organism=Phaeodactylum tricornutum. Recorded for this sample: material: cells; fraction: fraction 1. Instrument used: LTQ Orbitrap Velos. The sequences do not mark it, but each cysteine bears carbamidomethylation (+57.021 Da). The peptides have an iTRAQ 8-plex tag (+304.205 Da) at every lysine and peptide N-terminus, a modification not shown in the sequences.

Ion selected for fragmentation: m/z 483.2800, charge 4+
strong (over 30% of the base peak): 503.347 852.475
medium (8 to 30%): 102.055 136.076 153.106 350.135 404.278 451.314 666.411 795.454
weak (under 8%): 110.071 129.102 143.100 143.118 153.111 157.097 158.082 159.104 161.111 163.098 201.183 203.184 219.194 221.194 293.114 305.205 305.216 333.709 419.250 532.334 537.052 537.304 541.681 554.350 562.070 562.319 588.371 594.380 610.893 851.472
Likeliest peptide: PKDEGEGTGK
Conf.: near certain, 99%
Modified residues: only the fixed ones | Elemental formula: C62[13C]21H140N21[15N]3O27 | Calculated mass: 1929.0935 Da | Precursor error: -1.4 ppm | Share of listed intensity explained: 36% | Stretches of unproven order: P1-E4, G7-K10
Peak annotations:
852.475 → y6
666.411 → y4
795.454 → y5
102.055 → Imm-E
333.709 → y4^2
305.216 → intact tag